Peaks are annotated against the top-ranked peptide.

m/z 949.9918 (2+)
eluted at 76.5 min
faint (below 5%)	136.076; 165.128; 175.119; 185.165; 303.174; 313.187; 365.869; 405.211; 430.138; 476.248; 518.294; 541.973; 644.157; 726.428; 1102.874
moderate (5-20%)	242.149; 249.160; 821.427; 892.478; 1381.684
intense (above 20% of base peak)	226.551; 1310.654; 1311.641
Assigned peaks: 136.076 is Imm-Y, 175.119 is y1, 242.149 is int. LAG, 249.160 is a2, 303.174 is y3, 313.187 is int. AGLA, 405.211 is b4, 518.294 is b5, 821.427 is y8, 892.478 is y9, 1310.654 is y13, 1381.684 is y14
Likeliest peptide: YLAGLAPGTYAGLYNAAGR
Chance of being right: 0.90
Mods: none | Formula: C87H131N23O25 | Calculated monoisotopic mass: 1897.9686 Da | Mass error: +0.2 ppm | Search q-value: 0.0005 | Protein: tripeptidyl-peptidase II (FOMPIDRAFT_1125451, S8E669) | Order taken from the database: Y1-G4, P7-Y10, G12-A16, A17-G18

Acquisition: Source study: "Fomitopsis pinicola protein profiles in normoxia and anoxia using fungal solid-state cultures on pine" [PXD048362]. Biological source: Fomitopsis pinicola. Proteins were proteolysed with trypsin. The mass spectrometer was Orbitrap Exploris 480.